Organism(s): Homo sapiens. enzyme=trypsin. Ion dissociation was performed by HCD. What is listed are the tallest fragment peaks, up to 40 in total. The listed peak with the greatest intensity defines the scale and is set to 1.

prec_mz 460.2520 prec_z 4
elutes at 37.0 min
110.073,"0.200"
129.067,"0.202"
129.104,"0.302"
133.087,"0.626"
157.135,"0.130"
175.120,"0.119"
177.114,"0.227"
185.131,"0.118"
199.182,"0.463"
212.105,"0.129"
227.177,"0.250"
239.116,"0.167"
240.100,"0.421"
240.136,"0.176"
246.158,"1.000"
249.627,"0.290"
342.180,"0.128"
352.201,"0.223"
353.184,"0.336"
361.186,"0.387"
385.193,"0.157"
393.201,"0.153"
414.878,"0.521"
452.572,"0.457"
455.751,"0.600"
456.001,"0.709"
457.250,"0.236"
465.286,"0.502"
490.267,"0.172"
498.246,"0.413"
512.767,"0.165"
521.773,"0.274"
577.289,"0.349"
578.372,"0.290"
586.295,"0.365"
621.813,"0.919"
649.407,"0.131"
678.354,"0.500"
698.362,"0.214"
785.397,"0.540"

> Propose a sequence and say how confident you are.
QQLLLAEEKSSIHDAR
Posterior probability: 0.99

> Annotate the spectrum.
Imm-H (110.07) | internal-LA-CO (157.14) | y1 (175.12) | internal-LA (185.13) | internal-LL-CO (199.18) | internal-LL (227.18) | b2-H2O (239.12) | b2-NH3 (240.10) | y2 (246.16) | y4 2+ (249.63) | b3-H2O (352.20) | b3-NH3 (353.18) | y3 (361.19) | y7 2+ (393.20) | y11 3+ (414.88) | y12 3+ (452.57) | parent-H2O 4+ (455.75) | parent-NH3 4+ (456.00) | y8 2+ (457.25) | b4-H2O (465.29) | y13 3+ (490.27) | y4 (498.25) | y9-H2O 2+ (512.77) | y9 2+ (521.77) | y10-H2O 2+ (577.29) | b5-H2O (578.37) | y10 2+ (586.30) | y11 2+ (621.81) | b6-H2O (649.41) | y12 2+ (678.35) | y6 (698.36) | y7 (785.40)

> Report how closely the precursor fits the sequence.
Referenced to the computed m/z of 460.2496, the error is +5.2 ppm.